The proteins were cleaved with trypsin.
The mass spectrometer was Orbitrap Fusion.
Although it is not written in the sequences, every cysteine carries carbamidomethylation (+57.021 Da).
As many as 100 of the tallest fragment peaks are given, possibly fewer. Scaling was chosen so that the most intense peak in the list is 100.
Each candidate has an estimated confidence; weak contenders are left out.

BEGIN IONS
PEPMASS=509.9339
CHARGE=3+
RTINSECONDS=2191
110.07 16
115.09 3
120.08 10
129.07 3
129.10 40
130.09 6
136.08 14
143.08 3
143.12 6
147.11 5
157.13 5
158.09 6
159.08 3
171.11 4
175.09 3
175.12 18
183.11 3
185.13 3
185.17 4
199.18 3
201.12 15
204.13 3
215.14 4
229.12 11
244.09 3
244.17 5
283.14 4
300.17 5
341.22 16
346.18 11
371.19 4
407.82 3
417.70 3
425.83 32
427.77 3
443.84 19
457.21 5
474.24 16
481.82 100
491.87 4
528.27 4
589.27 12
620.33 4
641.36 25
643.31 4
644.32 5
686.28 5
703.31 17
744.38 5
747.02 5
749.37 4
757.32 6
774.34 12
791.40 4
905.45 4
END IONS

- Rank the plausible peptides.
  NGKVEIIANDQGNR
Confidence: near certain, 99%
Also possible: n/a

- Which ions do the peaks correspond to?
  175.12: y1 | 346.18: y3 | 474.24: y4 | 589.27: y5 | 703.31: y6 | 774.34: y7 | 300.17: b3 | 528.27: b5 | 641.36: b6 | 620.33: b12++ | 158.09: y1-NH3 | 457.21: y4-NH3 | 686.28: y6-NH3 | 757.32: y7-NH3 | 283.14: b3-NH3

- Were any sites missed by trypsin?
  Cleavage did not occur after K3; the total is 1.

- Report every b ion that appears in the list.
  b3, b5, b6 and b12.